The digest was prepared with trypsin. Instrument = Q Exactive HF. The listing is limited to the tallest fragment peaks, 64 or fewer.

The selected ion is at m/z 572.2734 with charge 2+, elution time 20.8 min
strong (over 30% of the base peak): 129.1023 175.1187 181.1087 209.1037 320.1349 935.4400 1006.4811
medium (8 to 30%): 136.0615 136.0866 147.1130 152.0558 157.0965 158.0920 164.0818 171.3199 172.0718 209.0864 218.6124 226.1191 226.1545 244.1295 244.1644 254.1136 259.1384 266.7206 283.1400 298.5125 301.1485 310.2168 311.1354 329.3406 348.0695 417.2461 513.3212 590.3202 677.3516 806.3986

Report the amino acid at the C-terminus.
Residue: arginine (R).

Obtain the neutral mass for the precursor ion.
1142.532 Da, i.e. (m/z − 1.00728) × 2.

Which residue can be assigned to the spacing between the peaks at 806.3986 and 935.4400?
Spacing 129.0414 -> glutamate (E), residue mass 129.0426.

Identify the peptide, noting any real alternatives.
HAEESGASVTR, 0.99

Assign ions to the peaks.
b2 = 209.1037; y10 = 1006.4811; a2 = 181.1087; y9 = 935.4400; y1 = 175.1187; b3-18 = 320.1349; y7 = 677.3516; y8 = 806.3986; y2-17 = 259.1384; y6 = 590.3202; y1-17 = 158.0920

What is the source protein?
Large ribosomal subunit protein uL3 (Aud_001145, A0A8E0QIC1, Aspergillus udagawae), residues 184 to 194; the same sequence is also encoded elsewhere (other genes: 5).

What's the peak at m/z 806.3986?
At m/z 806.3986 the ion is y8, which denotes the last 8 residues (ESGASVTR), charge 1+.

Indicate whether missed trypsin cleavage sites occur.
No site was missed.

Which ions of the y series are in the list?
y1, y6, y7, y8, y9 and y10.